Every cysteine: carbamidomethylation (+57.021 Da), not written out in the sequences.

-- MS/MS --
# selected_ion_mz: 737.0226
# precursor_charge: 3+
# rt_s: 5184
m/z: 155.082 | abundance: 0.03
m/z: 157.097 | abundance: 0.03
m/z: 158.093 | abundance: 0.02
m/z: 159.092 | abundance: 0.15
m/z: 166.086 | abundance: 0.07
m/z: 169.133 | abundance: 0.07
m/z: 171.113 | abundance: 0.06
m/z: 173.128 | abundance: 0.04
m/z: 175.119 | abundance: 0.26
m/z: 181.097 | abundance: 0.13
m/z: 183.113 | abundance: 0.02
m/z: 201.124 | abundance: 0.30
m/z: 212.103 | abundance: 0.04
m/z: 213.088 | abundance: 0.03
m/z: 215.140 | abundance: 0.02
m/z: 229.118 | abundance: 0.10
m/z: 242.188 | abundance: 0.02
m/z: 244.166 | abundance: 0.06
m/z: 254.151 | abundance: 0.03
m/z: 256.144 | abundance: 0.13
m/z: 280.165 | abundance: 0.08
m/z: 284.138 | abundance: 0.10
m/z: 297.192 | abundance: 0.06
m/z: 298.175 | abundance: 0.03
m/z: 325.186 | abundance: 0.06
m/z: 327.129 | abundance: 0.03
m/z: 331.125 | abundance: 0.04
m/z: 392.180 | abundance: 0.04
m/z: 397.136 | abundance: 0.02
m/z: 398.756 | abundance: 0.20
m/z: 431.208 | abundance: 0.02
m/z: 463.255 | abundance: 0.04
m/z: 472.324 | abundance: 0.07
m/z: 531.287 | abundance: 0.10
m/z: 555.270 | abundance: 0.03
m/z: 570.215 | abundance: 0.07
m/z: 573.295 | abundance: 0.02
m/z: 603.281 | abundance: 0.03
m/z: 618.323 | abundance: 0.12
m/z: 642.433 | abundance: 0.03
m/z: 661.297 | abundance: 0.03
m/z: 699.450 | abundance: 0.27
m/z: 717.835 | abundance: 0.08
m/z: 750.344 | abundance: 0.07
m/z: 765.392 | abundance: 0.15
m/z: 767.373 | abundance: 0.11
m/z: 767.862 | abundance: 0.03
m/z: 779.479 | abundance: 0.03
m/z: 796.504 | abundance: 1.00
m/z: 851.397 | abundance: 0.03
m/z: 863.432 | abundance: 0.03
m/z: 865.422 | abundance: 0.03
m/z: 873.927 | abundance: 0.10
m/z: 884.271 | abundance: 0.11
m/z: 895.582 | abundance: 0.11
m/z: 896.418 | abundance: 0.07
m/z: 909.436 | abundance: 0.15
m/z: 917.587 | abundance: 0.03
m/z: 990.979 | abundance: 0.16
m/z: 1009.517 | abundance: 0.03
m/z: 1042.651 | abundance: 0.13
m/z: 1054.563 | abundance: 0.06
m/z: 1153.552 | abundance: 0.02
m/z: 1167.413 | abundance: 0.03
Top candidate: VGECMCM[Oxidation]PWFVPGGLLALR (55%); VGECM[Oxidation]CMPWFVPGGLLALR (40%)
Protein match: Cornifelin (DPMN_054661, A0A9D4CPW3)
Fragment annotation for the first candidate:
- 175.119: y1
- 472.324: y4
- 642.433: y6
- 699.450: y7
- 796.504: y8
- 398.756: y8++
- 895.582: y9
- 1042.651: y10
- 157.097: b2
- 884.271: b7
- 1167.413: b9
- 158.093: y1-NH3
- 779.479: y8-NH3
- 873.927: y15-NH3++
- 155.082: internal PG
- 171.113: internal GL
- 212.103: internal PGG
- 254.151: internal VPG
- 256.144: internal PW-CO
- 284.138: internal PW
- 325.186: internal PGGL
- 431.208: internal PWF
- 159.092: Imm-W

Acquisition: Species: Dreissena polymorpha. Protease used: trypsin. The data come from Q Exactive.